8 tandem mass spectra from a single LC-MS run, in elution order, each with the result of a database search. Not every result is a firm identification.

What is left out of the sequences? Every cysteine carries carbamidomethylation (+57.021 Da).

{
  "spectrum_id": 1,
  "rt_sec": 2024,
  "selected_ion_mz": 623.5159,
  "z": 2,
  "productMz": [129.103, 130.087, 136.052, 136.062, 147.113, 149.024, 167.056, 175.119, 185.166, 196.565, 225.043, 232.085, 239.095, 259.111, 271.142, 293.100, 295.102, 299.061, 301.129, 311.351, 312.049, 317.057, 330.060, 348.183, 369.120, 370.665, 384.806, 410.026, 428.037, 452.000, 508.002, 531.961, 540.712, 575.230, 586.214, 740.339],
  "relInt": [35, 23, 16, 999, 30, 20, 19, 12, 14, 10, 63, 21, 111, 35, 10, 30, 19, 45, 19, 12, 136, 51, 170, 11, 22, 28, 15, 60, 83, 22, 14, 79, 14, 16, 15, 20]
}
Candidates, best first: no reliable match

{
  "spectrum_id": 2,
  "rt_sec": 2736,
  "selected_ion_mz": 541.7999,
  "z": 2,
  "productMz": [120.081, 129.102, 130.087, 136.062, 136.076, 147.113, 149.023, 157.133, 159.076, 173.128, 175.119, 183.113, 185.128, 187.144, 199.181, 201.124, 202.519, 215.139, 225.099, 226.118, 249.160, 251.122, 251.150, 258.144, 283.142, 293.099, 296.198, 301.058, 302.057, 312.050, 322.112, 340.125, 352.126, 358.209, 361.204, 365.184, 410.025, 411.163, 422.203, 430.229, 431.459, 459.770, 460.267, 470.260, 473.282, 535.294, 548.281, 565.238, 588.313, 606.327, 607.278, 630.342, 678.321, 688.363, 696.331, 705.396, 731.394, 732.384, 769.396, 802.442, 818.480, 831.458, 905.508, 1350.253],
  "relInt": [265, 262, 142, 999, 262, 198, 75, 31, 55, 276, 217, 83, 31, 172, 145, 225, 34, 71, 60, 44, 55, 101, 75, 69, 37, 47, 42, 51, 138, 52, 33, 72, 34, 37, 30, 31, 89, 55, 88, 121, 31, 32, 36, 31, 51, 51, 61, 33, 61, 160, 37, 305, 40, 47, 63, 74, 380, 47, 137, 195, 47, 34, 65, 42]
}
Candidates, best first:
#1 ISLYALM[+15.9949]QK, very strong
Modifications: oxidation on M7
Molecular formula: C49H83N11O14S
Calculated monoisotopic mass: 1081.5842 Da
Mass error: +1.0 ppm
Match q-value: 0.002
Fragment ions: 129.102 [y(1)-H2O], 130.087 [y(1)-NH3], 136.076 [Imm-Y], 147.113 [y(1)], 173.128 [a(2)], 183.113 [b(2)-H2O], 201.124 [b(2)], 258.144 [y(2)-NH3], 296.198 [b(3)-H2O], 358.209 [y(3)-CH4SO], 422.203 [y(3)], 535.294 [y(4)], 606.327 [y(5)], 705.396 [y(6)-CH4SO], 769.396 [y(6)], 818.480 [y(7)-CH4SO], 905.508 [y(8)-CH4SO]

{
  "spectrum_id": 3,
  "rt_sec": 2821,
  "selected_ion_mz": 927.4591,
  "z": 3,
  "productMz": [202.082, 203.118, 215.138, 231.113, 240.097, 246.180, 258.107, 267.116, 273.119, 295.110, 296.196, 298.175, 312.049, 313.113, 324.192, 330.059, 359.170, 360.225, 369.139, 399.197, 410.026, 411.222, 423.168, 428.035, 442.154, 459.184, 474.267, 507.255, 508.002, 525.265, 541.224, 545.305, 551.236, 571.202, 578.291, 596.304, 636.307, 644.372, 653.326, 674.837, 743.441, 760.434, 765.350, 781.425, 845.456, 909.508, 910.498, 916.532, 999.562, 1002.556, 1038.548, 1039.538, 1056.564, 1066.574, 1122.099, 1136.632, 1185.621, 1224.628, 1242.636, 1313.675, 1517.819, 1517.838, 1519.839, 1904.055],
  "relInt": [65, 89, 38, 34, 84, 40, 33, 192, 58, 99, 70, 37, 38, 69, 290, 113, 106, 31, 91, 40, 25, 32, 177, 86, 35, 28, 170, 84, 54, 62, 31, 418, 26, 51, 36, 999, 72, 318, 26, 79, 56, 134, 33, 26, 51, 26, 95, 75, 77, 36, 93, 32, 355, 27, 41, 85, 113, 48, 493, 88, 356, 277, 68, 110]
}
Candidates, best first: no reliable match
Some peaks fit a peptide that may have been co-isolated: QIVSNAGEEPSVVANNVK, 2+, precursor 927.98. Ions: 246.180 [y(2)], 360.225 [y(3)], 474.267 [y(4)], 545.305 [y(5)], 644.372 [y(6)], 743.441 [y(7)], 1056.564 [y(10)], 1242.636 [y(12)], 1313.675 [y(13)]

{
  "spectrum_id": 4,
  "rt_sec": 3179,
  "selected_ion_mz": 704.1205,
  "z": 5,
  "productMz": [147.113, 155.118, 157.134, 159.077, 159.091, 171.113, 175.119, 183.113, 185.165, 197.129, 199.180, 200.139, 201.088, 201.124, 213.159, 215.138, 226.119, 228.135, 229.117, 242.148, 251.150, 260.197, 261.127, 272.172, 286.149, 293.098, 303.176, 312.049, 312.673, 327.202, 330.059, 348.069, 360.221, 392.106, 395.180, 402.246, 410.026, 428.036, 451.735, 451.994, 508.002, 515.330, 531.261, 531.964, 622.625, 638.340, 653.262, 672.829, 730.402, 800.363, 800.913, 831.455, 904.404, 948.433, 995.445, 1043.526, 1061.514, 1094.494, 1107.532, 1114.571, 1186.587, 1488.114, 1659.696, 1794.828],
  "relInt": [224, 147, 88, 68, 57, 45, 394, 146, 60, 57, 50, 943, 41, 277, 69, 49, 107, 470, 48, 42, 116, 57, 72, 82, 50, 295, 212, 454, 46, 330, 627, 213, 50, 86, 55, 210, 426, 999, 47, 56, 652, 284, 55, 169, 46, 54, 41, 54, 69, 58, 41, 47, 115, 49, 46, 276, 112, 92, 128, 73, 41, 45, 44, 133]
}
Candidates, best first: not identified

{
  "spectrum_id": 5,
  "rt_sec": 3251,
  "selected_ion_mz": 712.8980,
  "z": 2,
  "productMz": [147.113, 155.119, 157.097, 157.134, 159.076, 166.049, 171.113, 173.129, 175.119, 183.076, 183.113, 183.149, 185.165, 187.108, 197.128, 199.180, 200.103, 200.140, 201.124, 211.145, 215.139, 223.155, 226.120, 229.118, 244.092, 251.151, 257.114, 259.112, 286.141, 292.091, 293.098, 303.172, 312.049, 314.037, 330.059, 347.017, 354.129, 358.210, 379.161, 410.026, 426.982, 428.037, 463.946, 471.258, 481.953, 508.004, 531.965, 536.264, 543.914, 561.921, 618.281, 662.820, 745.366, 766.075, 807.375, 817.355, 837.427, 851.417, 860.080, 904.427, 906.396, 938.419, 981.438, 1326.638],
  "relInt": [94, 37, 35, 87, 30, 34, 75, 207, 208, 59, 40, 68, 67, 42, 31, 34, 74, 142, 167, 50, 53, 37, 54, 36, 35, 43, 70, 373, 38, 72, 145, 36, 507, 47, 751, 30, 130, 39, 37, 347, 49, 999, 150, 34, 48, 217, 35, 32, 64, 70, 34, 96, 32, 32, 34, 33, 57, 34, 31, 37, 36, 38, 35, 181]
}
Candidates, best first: no peptide assigned

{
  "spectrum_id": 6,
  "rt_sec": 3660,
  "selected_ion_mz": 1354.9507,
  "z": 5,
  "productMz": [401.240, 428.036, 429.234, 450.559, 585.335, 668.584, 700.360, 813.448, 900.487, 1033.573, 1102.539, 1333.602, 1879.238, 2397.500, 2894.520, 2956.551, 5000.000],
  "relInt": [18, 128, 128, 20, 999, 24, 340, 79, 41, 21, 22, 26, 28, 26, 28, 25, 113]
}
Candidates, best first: unassigned

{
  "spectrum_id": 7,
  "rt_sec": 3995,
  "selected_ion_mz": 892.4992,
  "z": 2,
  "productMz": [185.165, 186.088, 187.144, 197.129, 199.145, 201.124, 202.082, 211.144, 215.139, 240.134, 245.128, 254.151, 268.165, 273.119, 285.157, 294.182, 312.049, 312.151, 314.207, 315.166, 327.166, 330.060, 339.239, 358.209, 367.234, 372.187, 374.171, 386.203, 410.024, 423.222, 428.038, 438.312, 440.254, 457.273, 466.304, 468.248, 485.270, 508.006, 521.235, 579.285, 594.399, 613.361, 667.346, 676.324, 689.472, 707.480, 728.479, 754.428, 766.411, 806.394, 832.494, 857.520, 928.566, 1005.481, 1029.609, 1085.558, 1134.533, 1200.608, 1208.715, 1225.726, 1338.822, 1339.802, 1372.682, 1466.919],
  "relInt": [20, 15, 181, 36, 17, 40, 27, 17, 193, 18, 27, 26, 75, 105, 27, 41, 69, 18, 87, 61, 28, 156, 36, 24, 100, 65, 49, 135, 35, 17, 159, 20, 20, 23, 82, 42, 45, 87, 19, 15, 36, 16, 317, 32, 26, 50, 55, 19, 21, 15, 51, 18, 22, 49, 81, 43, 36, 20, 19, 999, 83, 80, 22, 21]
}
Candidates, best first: no peptide assigned

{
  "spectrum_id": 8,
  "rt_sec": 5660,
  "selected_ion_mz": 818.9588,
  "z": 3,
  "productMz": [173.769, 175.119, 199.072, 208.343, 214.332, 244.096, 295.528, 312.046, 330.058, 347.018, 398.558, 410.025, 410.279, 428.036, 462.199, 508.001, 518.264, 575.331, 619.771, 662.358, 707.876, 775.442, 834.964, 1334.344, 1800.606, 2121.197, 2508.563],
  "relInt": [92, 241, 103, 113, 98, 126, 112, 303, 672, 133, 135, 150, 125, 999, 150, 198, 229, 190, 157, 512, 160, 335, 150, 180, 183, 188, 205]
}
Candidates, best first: no confident match

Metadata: Phosphopeptide enrichment by HAMMOC; proteomics LC-MS/MS processed with MaxQuant. Cleavage enzyme: trypsin.